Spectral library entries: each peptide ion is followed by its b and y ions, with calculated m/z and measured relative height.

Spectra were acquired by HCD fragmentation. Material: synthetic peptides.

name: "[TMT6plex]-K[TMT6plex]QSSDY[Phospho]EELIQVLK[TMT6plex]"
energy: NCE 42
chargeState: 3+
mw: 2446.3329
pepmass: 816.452
masses: [245.184,294.218,294.718,358.247,358.747,376.276,401.763,445.279,489.360,502.792,587.428,588.428,624.307,688.829,715.487,716.487,753.350,802.519,809.892,829.571,866.434,866.934,889.551,930.463,942.655,1004.578,1071.698,1376.650,1505.693]
heights: [10,50,10,110,30,909,110,80,899,999,160,490,200,509,70,410,949,30,240,170,30,30,10,20,40,80,20,20,40]
ann: ["y2++","b1++","y3++","b2++","y4++","y1","b3++","b4++","y2","b5++","b1","y3","b6++","b7++","b2","y4","b8++","b3","b9++","y5","b10++","y12++","b4","b11++","y6","b5","y7","b7","b8"]

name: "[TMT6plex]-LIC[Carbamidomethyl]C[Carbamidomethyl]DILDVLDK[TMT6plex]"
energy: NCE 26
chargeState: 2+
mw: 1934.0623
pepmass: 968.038
masses: [343.254,376.276,456.338,491.303,604.387,616.369,703.455,776.400,796.915,818.482,891.427,931.566,1004.511,1044.650,1117.595,1232.622,1319.708,1331.690,1444.774,1479.739,1559.801,1592.823]
heights: [300,999,310,160,150,80,470,50,20,130,340,140,120,240,100,350,60,90,70,150,340,110]
ann: ["b1","y1","b2","y2","y3","b3","y4","b4","y11++","y5","b5","y6","b6","y7","b7","b8","y9","b9","b10","y10","b11","y11"]

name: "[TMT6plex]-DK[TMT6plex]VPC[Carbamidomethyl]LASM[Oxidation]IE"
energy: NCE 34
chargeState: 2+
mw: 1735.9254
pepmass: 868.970
masses: [148.060,261.145,345.197,408.180,495.212,529.807,586.349,621.868,665.384,702.455,738.901,795.443,801.523,936.417,1058.607,1171.691,1242.728,1329.760]
heights: [60,180,240,50,30,599,629,879,999,280,270,70,390,30,50,70,80,50]
ann: ["y1","y2","b1","y3","y4","b5++","b6++","b7++","b8++","b2","b9++","b10++","b3","y8","b5","b6","b7","b8"]

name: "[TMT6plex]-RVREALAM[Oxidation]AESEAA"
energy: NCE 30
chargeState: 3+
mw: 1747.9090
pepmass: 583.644
masses: [161.092,290.135,321.224,377.167,385.745,477.806,513.325,586.842,622.361,686.882,730.398,794.919,830.438]
heights: [689,30,20,20,10,20,60,140,160,460,270,999,180]
ann: ["y2","y3","b3++","y4","b4++","b6++","b7++","b8++","b9++","b10++","b11++","b12++","b13++"]

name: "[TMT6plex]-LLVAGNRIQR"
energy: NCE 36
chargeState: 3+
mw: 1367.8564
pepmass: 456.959
masses: [175.119,303.178,343.254,372.217,407.736,416.262,456.338,477.308,513.812,533.850,555.407,597.880,626.444,683.465,814.464,913.533]
heights: [555,148,444,37,37,259,999,259,259,74,629,222,148,74,74,37]
ann: ["y1","y2","b1","y6++","y7++","y3","b2","b7++","y9++","b8++","b3","b9++","b4","b5","y7","y8"]

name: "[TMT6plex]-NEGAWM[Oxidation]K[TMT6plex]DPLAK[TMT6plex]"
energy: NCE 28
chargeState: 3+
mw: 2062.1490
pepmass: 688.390
masses: [344.213,376.276,447.313,473.256,560.397,565.371,601.314,638.889,646.347,657.450,703.861,731.928,772.477,787.394,795.958,808.929,844.448,860.479]
heights: [40,70,70,70,10,30,40,20,40,919,999,10,40,30,50,30,30,20]
ann: ["b1","y1","y2","b2","y3","y6++","b4","y7++","b7++","y4","b8++","y8++","y5","b5","y10++","b10++","b11++","y11++"]

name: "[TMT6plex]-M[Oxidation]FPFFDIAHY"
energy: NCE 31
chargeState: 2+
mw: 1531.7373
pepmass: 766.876
masses: [182.081,319.140,377.206,390.177,503.261,524.274,618.288,621.327,676.339,765.357,768.395,912.425,915.464,1009.478,1030.491,1143.575,1156.546,1214.612]
heights: [10,999,110,250,140,210,40,10,120,30,210,10,70,70,749,280,40,669]
ann: ["y1","y2","b1","y3","y4","b2","y5","b3","b9++","y6","b4","y7","b5","y8","b6","b7","y9","b8"]

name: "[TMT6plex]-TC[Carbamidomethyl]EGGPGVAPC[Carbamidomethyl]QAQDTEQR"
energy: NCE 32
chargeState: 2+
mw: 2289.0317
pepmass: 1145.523
masses: [175.119,303.178,331.218,432.220,491.249,533.268,620.291,648.295,677.313,734.334,776.353,831.387,847.390,888.408,975.449,987.477,1058.514,1232.532,1303.570,1443.656,1556.712,1670.755,1959.828]
heights: [230,539,270,60,140,989,460,150,270,430,130,80,120,320,80,779,999,799,430,80,80,100,40]
ann: ["y1","y2","b1","y3","b2","y4","b3","y5","b4","b5","y6","b6","y7","b7","y8","b8","b9","y10","y11","b12","y14","y16","y18"]

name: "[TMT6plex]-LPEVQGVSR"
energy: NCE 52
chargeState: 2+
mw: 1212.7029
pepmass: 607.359
masses: [175.119,262.151,343.254,361.219,418.241,440.307,546.299,569.350,645.368,668.418,774.410,796.477,871.463]
heights: [849,210,999,60,180,80,100,859,220,160,60,80,170]
ann: ["y1","y2","b1","y3","y4","b2","y5","b3","y6","b4","y7","b5","y8"]

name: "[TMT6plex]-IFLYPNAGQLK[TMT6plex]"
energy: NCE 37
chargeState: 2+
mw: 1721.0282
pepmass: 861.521
masses: [343.254,376.276,478.790,489.360,490.323,560.322,603.407,617.418,674.440,745.477,766.470,859.520,956.573,977.566,1048.603,1105.624,1119.636,1232.720,1233.683,1346.767,1379.788]
heights: [719,450,50,260,919,20,999,90,240,170,559,100,939,40,30,30,230,80,70,20,120]
ann: ["b1","y1","y7++","y2","b2","y8++","b3","y3","y4","y5","b4","y6","y7","b6","b7","b8","y8","y9","b9","b10","y10"]

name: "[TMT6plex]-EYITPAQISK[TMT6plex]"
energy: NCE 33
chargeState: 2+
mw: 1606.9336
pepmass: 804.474
masses: [359.213,376.276,436.774,463.308,487.298,522.276,576.392,635.360,704.450,736.408,775.488,872.540,904.498,973.588,1032.556,1086.672,1145.640,1232.672,1249.735]
heights: [470,190,40,360,20,569,210,589,130,689,80,999,90,420,150,150,100,40,170]
ann: ["b1","y1","y6++","y2","y7++","b2","y3","b3","y4","b4","y5","y6","b6","y7","b7","y8","b8","b9","y9"]

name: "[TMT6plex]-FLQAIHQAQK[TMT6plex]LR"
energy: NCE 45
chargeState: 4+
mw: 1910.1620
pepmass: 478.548
masses: [175.119,288.203,323.234,370.563,377.239,387.263,422.782,470.284,486.811,490.323,534.314,555.341,611.883,618.381,647.401,689.418,773.519,802.502,844.557,939.561,972.615,1109.674,1138.657]
heights: [270,50,10,30,999,20,150,20,220,839,20,190,30,989,20,440,30,90,110,10,110,20,10]
ann: ["y1","y2","y3++","y7+++","b1","y4++","y5++","b6++","y6++","b2","b7++","y7++","y8++","b3","y9++","b4","y4","b5","y5","b6","y6","y7","b8"]